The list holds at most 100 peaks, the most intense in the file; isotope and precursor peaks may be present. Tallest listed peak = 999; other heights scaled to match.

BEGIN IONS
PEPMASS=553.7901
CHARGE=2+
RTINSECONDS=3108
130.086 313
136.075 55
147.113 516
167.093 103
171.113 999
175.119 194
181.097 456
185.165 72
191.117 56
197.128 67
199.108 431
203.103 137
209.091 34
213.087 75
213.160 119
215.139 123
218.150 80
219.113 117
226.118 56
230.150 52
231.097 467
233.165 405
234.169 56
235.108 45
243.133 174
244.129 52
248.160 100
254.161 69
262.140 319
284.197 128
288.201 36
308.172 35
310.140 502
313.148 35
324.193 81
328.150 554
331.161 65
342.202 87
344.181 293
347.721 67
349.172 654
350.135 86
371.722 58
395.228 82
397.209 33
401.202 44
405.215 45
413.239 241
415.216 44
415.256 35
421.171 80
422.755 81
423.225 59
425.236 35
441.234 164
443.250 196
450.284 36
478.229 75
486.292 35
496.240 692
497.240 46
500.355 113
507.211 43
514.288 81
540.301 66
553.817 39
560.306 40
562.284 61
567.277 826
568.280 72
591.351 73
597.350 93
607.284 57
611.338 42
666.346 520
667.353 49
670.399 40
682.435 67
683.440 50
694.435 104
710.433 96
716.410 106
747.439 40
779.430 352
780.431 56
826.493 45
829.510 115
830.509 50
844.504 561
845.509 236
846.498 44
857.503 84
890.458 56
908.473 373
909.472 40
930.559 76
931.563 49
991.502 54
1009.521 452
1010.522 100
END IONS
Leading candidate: PTEIVAFSDK
Certainty: 0.99
PTMs: none
Chemical formula: C50H79N11O17
Precursor error: +0.1 ppm
Bonds covered: 9 of 9
Taxon: Homo sapiens
Precursor neutral mass: 1105.566 Da
Order taken from the database: none
Peaks accounted for:
y(1)-17: 130.086
y(1): 147.113
a(2): 171.113
b(2)-18: 181.097
IV-28 internal: 185.165
AF-28 internal: 191.117
b(2): 199.108
TE-28 internal: 203.103
TE-18 internal: 213.087
IV internal: 213.160
EI-28 internal: 215.139
AF internal: 219.113
TE internal: 231.097
FS internal: 235.108
EI internal: 243.133
y(2)-18: 244.129
y(2): 262.140
IVA internal: 284.197
b(3)-18: 310.140
EIV-18 internal: 324.193
b(3): 328.150
y(3)-18: 331.161
EIV internal: 342.202
TEI internal: 344.181
y(3): 349.172
FSD internal: 350.135
VAFS internal: 405.215
a(4): 413.239
AFSD internal: 421.171
b(4)-18: 423.225
b(4): 441.234
TEIV internal: 443.250
y(4)-18: 478.229
y(4): 496.240
y(4) M+1: 497.240
b(5): 540.301
y(5): 567.277
y(5) M+1: 568.280
b(6): 611.338
y(6): 666.346
y(6) M+1: 667.353
y(7): 779.430
y(7) M+1: 780.431
y(8)-18: 890.458
y(8): 908.473
y(8) M+1: 909.472
y(9)-18: 991.502
y(9): 1009.521
y(9) M+1: 1010.522

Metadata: Organism: Homo sapiens. Conditions of this sample: clinical group: histologically normal; time: fetal; material: ovary; extract: SDS-PAGE gel protein fractionation; method: gel fractionation, LTQ Orbitrap Velos; fraction: 21. Fragmentation method: HCD.